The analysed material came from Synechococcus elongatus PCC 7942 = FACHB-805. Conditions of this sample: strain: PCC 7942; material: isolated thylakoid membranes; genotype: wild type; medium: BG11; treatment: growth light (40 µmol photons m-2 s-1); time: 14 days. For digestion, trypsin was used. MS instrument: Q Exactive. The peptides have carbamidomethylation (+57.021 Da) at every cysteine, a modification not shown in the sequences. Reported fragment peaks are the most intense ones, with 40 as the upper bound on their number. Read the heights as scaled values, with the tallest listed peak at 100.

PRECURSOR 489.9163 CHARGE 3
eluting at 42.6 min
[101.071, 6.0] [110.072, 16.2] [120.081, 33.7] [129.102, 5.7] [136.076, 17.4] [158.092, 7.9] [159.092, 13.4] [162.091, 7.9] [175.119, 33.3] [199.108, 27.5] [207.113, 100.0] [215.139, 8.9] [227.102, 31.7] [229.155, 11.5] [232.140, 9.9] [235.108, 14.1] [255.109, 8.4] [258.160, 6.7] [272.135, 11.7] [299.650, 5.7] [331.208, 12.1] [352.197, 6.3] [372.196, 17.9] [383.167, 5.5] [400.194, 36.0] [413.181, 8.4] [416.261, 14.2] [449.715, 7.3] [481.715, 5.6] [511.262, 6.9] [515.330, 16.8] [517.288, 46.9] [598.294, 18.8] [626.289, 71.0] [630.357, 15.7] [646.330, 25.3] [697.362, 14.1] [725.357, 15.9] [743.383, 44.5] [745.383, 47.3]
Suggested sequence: DRQPEVPEWVGR (very strong)
Modified residues: none | Elemental formula: C64H98N20O20 | Precursor mass error: +0.3 ppm | Bond coverage: 9 of 11 | Protein match: MAPEG family protein (Synpcc7942_0523, Q31QW4) | Species: Synechococcus elongatus
Identified fragments:
[101.071, 6.0] [imm. Q] [110.072, 16.2] [?] [120.081, 33.7] [?] [129.102, 5.7] [?] [136.076, 17.4] [?] [158.092, 7.9] [y1-17] [159.092, 13.4] [imm. W] [162.091, 7.9] [?] [175.119, 33.3] [y1] [199.108, 27.5] [int. PE-28] [207.113, 100.0] [?] [215.139, 8.9] [?] [227.102, 31.7] [int. PE] [229.155, 11.5] [?] [232.140, 9.9] [y2] [235.108, 14.1] [?] [255.109, 8.4] [b2-17] [258.160, 6.7] [?] [272.135, 11.7] [b2] [299.650, 5.7] [?] [331.208, 12.1] [y3] [352.197, 6.3] [?] [372.196, 17.9] [y6^2+] [383.167, 5.5] [b3-17] [400.194, 36.0] [b3] [413.181, 8.4] [int. PEW] [416.261, 14.2] [?] [449.715, 7.3] [?] [481.715, 5.6] [?] [511.262, 6.9] [int. RQPE] [515.330, 16.8] [?] [517.288, 46.9] [y4] [598.294, 18.8] [a5] [626.289, 71.0] [b5] [630.357, 15.7] [?] [646.330, 25.3] [y5] [697.362, 14.1] [a6] [725.357, 15.9] [b6] [743.383, 44.5] [y6] [745.383, 47.3] [?]